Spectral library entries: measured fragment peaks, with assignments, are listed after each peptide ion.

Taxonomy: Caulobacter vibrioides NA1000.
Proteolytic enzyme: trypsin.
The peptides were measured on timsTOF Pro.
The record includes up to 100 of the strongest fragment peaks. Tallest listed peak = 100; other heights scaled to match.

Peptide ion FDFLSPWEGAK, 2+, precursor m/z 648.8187
1157.241 <2>
1149.560 <4> <y10+>
1084.481 <4>
1065.045 <2>
1049.409 <2>
1037.548 <3>
1034.529 <25> <y9+>
992.520 <11>
971.447 <3>
965.416 <3>
913.945 <2>
887.493 <5>
887.460 <28> <y8+>
887.415 <3>
884.398 <4>
880.410 <2>
871.454 <8>
857.395 <2>
856.375 <3>
840.362 <3>
827.376 <3>
805.016 <2>
790.454 <3>
788.470 <3>
782.457 <2>
776.744 <2>
774.376 <100> <y7+>
757.348 <2> <y7-NH3+>
756.390 <3>
750.292 <3>
745.641 <6>
741.358 <2>
738.270 <3>
707.327 <3> <b6+>
706.304 <3>
704.420 <3>
695.297 <3>
690.304 <2>
688.956 <4>
687.428 <3>
687.343 <87> <y6+>
670.311 <3> <y6-NH3+>
651.322 <4>
645.371 <3>
640.313 <4> <parent-NH3++>
638.327 <3>
622.291 <5>
617.733 <4>
613.258 <3>
611.298 <3>
610.290 <3> <b5+>
602.288 <8>
601.784 <4>
595.400 <3>
592.282 <7> <b5-H2O+>
591.292 <4>
583.364 <3>
580.274 <4>
575.284 <3> <y10++>
573.277 <3> <y5-NH3+>
567.287 <6>
559.672 <5>
558.571 <4>
546.286 <5>
533.271 <3>
531.659 <2>
523.269 <6>
522.303 <2>
495.266 <6>
479.558 <4>
477.250 <7>
464.211 <4>
463.215 <4> <int(DFLS)>
454.191 <3>
447.219 <3>
411.168 <8>
410.173 <16> <b3+>
404.224 <4>
404.211 <5> <y4+>
404.190 <7>
404.090 <3>
397.206 <3>
394.217 <2>
389.147 <3>
388.547 <4>
388.195 <5>
387.689 <4> <y7++>
382.174 <7> <a3+>
376.193 <4>
372.178 <4>
365.212 <4>
364.169 <3>
350.129 <3>
347.178 <3>
344.669 <5>
302.166 <5>
263.100 <4> <b2+>
245.815 <2>
235.108 <3> <a2+>
235.091 <8>
Estimated probability: 0.99

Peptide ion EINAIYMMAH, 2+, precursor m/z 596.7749
1074.471 <1>
977.532 <4>
964.560 <3>
962.402 <4>
961.371 <6>
952.424 <8>
950.420 <24> <y8+>
864.447 <1>
837.431 <3>
836.388 <17>
836.374 <12> <y7+>
836.332 <4>
833.408 <4>
819.384 <3>
818.364 <2> <b7-NH3+>
815.369 <2>
796.346 <6>
788.416 <3>
775.328 <1>
775.306 <5>
773.359 <4>
772.302 <5>
768.325 <6>
765.341 <56> <y6+>
760.353 <5>
750.327 <3>
745.399 <6>
682.260 <6>
681.322 <4>
681.301 <4>
678.320 <4>
675.326 <3>
653.231 <4>
652.255 <78> <y5+>
652.220 <2>
635.809 <6>
630.287 <4>
606.259 <3>
602.969 <4>
593.257 <3>
590.984 <5>
587.774 <3> <parent-H2O++>
576.253 <2>
571.216 <4>
568.234 <3>
566.273 <4>
562.282 <7>
561.659 <8>
559.211 <4>
557.210 <6>
543.673 <7>
543.200 <7>
541.202 <2>
535.298 <5>
534.291 <4>
531.261 <9>
523.289 <10> <b5-H2O+>
520.257 <8>
497.187 <7> <int(YMMA)>
495.307 <4>
495.292 <6>
491.280 <5>
490.199 <12>
489.193 <8> <y4+>
478.267 <10>
478.252 <4>
472.204 <4>
464.255 <3>
445.199 <4>
436.571 <7>
434.175 <4>
430.708 <2>
429.217 <4>
429.201 <6>
428.217 <3> <b4+>
425.251 <3>
410.200 <76> <b4-H2O+>
382.206 <2>
367.236 <4>
366.187 <5>
358.158 <7> <y3+>
358.145 <5>
357.179 <18> <b3+>
349.188 <4>
339.169 <100> <b3-H2O+>
327.165 <4>
311.169 <8>
305.112 <6>
299.170 <5> <int(INA)>
298.136 <5>
295.111 <5> <int(YM)>
267.114 <6> <int(YM-CO)>
244.135 <7>
243.134 <6> <b2+>
Estimated probability: 0.99